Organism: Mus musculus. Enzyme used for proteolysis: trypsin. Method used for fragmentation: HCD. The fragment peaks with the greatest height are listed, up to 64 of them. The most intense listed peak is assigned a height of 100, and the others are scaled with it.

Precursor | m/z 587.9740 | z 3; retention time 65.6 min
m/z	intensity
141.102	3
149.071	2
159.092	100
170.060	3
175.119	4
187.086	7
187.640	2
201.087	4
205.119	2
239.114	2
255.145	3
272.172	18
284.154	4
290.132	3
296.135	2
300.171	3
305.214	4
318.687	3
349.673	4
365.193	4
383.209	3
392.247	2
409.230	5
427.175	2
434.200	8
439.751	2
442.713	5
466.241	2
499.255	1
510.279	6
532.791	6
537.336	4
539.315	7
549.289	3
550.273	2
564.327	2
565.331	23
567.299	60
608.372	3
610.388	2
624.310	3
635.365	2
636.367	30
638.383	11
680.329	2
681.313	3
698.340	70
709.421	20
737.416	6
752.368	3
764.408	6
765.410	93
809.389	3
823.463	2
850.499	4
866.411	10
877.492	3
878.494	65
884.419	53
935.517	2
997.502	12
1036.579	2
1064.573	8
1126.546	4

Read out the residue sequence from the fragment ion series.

From precursor m/z 587.9740 and charge 3+, the neutral mass comes to 1760.900 Da.

From the C-terminus, the y series, with water plus one proton (19.018) as its origin:
y1 175.119: +156.101 = R
y2 272.172: +97.053 = P
y3 409.230: +137.058 = H
y4 510.279: +101.049 = T
y5 567.299: +57.020 = G
y6 698.340: +131.041 = M
y7 884.419: +186.079 = W
y8 997.502: +113.083 = L/I
y9 1126.546: +129.044 = E
What remains between the final y ion and the whole peptide (MH+)? 635.36 = a gap of unknown composition

b ions: N-terminus first, starting mass one proton (1.007):
b2 565.331: +564.324 = tentatively L/I + M(+15.99), or P + Y, after taking off the terminal +304.21, order unknown
b3 636.367: +71.036 = A
b4 765.410: +129.043 = E
b5 878.494: +113.084 = L/I
b6 1064.573: +186.079 = W

So far the sequence reads [564.324 Da]AELWMGTHPR, with masses in place of the unread parts. L is written for L/I.

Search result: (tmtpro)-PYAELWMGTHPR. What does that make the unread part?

564.324 Da is (tmtpro)-PY, whose residues add up to 564.323.
Whole peptide: calculated 1760.899 Da, measured 1760.900.

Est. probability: 99%
Peaks accounted for:
mz,ion
175.12,y1+
272.17,y2+
409.23,y3+
205.12,y3++
510.28,y4+
567.30,y5+
284.15,y5++
698.34,y6+
349.67,y6++
884.42,y7+
442.71,y7++
997.50,y8+
499.26,y8++
1126.55,y9+
565.33,b2+
636.37,b3+
765.41,b4+
878.49,b5+
1064.57,b6+
255.15,y2-NH3+
549.29,y5-H2O+
550.27,y5-NH3+
680.33,y6-H2O+
681.31,y6-NH3+
866.41,y7-H2O+
434.20,y7-NH3++
537.34,a2+
608.37,a3+
737.42,a4+
850.50,a5+
1036.58,a6+
201.09,internal AE
239.11,internal TH
296.14,internal GTH
300.17,internal LW
427.18,internal MGTH
159.09,immonium W
305.21,whole tag